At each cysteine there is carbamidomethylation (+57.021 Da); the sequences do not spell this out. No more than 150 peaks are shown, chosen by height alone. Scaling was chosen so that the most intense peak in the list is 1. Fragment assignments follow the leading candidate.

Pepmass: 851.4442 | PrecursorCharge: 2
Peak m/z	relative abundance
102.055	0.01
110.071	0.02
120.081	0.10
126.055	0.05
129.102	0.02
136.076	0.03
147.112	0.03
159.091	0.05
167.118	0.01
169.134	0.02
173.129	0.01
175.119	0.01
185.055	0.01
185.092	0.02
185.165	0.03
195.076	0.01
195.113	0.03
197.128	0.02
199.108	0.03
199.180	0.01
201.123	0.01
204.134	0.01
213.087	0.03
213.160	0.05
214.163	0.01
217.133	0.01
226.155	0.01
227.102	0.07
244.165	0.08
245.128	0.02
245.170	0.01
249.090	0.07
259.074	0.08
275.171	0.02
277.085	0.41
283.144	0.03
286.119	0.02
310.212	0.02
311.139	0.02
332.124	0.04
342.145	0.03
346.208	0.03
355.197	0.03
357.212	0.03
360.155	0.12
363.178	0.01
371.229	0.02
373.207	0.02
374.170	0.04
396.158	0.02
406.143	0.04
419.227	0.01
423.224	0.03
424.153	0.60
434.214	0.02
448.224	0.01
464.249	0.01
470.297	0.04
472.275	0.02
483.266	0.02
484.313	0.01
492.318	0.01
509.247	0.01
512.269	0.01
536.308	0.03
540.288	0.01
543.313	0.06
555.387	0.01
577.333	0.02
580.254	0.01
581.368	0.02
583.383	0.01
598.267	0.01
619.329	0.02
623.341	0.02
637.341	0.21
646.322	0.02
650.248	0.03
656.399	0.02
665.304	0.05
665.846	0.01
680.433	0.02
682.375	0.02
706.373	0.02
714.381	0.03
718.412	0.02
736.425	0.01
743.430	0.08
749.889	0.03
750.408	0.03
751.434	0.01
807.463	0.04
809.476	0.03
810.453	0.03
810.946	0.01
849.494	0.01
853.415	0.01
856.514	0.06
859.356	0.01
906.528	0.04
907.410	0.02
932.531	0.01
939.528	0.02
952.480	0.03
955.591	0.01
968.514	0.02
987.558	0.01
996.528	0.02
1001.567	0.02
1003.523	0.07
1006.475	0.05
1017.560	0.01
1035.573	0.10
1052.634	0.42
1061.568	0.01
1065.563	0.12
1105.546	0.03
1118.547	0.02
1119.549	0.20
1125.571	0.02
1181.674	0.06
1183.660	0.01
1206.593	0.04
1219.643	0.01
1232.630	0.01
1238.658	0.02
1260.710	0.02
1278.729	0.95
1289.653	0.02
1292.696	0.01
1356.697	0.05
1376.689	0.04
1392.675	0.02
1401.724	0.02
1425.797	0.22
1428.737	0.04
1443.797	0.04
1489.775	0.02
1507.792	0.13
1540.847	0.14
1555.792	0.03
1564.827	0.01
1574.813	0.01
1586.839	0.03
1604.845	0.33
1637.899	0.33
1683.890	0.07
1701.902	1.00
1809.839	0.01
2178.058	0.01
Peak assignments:
147.11: y1 +K
204.13: y2 +G
275.17: y3 +A
346.21: y4 +A
483.27: y5 +H
540.29: y6 +G
637.34: y7 +P
849.49: y9 +VI
996.53: y10 +M(ox)
1125.57: y11 +E
1238.66: y12 +L
1507.79: y15 +PTA
1604.85: y16 +P
195.11: b2 +PP
464.25: b5 +PTA
577.33: b6 +L
706.37: b7 +E
853.42: b8 +M(ox)
952.48: b9 +V
1065.56: b10 +I
1219.64: b12 +PG
1356.70: b13 +H
749.89: b15(2+) +AA
1555.79: b16 +G
129.10: y1-H2O
932.53: y10-CH4SO
1061.57: y11-CH4SO
1443.80: y15-CH4SO
1489.78: y15-H2O
1540.85: y16-CH4SO
1586.84: y16-H2O
1001.57: b10-CH4SO
1292.70: b13-CH4SO
167.12: a2
1701.90: precursor
102.06: immonium E
110.07: immonium H
Best match: PPPTALEM(ox)VIPGHAAGK
Conf.: 90%
Mods: oxidation on M8
Chemical formula: C76H124N20O22S
Precursor error: -10.6 ppm
Matched intensity: 29%
Protein: KH domain-containing protein At4g18375 (LOC104232538, A0A1U7X319)
Protein positions: 548-564
Neutral mass: 1700.874 Da
Specificity: one end was not made by the enzyme
Residues whose order the peaks leave open: P3-A5

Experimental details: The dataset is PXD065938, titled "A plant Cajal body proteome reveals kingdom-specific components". This sample is of Nicotiana benthamiana origin. Recorded for this sample: material: leaf nuclear fractions and isolated Cajal bodies; extract: fluorescence-activated sorted nuclei and particles, crosslink reversed; method: label-free, Orbitrap Exploris 480, top20 HCD; pooled peak list. The digesting enzyme was trypsin. Fragments with a clear isotope pattern were recalculated as singly charged ions.